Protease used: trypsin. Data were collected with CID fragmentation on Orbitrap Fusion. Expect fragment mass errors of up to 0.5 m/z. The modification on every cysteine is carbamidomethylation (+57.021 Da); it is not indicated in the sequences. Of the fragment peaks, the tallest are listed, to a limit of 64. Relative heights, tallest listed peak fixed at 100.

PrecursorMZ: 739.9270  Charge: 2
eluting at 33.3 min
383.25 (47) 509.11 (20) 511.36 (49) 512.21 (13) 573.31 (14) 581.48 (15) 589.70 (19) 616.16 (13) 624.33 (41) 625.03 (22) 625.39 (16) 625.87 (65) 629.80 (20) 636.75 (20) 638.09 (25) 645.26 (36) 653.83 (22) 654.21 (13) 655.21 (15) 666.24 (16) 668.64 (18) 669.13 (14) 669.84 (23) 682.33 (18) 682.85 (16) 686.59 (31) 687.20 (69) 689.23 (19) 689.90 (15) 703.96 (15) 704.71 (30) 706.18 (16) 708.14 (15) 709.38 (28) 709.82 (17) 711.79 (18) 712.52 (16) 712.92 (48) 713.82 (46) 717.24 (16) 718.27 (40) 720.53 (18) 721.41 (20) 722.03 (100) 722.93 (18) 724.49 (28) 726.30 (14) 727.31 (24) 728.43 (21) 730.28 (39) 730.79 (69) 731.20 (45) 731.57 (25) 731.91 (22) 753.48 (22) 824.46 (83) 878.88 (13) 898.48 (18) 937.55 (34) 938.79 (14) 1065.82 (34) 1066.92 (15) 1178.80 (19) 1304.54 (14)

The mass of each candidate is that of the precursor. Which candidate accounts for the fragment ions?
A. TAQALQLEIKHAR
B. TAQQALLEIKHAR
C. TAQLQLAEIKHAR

C, i.e. TAQLQLAEIKHAR.

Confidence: 0.99
Ions assigned:
  383.25 y3
  511.36 y4
  512.21 y4 M+1
  624.33 y5
  654.21 y11^2
  709.38 b7-NH3
  726.30 b7
  730.79 precursor-H2O^2
  753.48 y6
  824.46 y7
  937.55 y8
  1065.82 y9
  1066.92 y9 M+1
  1178.80 y10